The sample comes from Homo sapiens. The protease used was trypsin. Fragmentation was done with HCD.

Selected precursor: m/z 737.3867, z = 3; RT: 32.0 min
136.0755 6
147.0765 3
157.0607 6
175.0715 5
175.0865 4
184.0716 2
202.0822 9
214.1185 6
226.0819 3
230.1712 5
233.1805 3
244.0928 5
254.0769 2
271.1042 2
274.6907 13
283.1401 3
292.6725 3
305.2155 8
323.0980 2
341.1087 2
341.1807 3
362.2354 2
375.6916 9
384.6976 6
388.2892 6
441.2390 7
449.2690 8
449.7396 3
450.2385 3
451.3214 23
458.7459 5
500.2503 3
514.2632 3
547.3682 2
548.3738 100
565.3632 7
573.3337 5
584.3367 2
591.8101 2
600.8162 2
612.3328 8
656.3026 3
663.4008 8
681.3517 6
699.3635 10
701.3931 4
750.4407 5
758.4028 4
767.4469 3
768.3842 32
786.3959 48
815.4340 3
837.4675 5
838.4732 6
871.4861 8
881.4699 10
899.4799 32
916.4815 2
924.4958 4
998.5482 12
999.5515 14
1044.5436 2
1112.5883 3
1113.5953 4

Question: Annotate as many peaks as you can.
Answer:
451.3214: y1 +K[+304.2071]
548.3738: y2 +P
274.6907: y2(2+)
663.4008: y3 +D
837.4675: y5 +SS
924.4958: y6 +S
362.2354: b1 +[+304.2071]-G
449.2690: b2 +S
612.3328: b3 +Y
699.3635: b4 +S
786.3959: b5 +S
899.4799: b6 +I
998.5482: b7 +V
1112.5883: b8 +N
681.3517: b4-18
768.3842: b5-18
881.4699: b6-18
584.3367: a3
758.4028: a5
871.4861: a6
147.0765: internal SS-28
157.0607: internal SS-18
175.0715: internal SS
184.0716: internal NS-18
202.0822: internal NS
214.1185: internal VN
136.0755: immonium Y
305.2155: intact tag
999.5515: b7 isotope
1113.5953: b8 isotope

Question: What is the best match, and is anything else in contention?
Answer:
#1 [+304.2071]-GSYSSIVNSSSSSDPK[+304.2071]	secure